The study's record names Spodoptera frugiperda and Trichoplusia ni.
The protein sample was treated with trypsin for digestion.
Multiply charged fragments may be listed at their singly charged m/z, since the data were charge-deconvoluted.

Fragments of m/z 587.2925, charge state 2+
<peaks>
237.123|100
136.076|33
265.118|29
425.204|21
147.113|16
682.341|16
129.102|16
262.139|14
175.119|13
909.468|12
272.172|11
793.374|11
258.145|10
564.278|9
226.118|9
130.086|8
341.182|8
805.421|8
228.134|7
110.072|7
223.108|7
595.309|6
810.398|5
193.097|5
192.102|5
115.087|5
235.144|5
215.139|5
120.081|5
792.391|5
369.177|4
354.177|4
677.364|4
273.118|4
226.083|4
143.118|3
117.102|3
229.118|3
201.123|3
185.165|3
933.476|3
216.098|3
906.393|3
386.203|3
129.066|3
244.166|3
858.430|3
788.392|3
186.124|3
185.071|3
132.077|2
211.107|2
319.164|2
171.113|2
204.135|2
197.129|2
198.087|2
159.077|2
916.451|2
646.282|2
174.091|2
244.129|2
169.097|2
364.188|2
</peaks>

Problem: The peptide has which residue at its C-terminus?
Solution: Lysine [K].

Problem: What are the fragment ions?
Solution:
ion	m/z
y1-H2O	129.102
y1-NH3	130.086
immonium Y	136.076
internal GI-CO	143.118
y1	147.113
internal GI	171.113
internal QS-H2O	198.087
internal QS	216.098
internal VQ	228.134
a2	237.123
y2-H2O	244.129
internal SGI	258.145
y2	262.139
b2	265.118
internal QSG	273.118
b3	364.188
internal QSGI	386.203
y3	425.204
y5	595.309
y6	682.341
y7-H2O	792.391
y7-NH3	793.374
y7	810.398
y8	909.468

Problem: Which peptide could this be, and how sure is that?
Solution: TYVQSGIYDK (high)

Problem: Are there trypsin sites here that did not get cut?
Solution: No site was missed.

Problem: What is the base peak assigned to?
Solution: For m/z 237.123, the assignment is a2: the first 2 residues (TY), charge 1+, minus CO.

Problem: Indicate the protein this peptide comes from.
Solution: SFRICE_004313 (SFRICE_004313, A0A2H1VID4, Spodoptera frugiperda), residues 296 to 305; the same sequence is also encoded elsewhere (other genes: 2).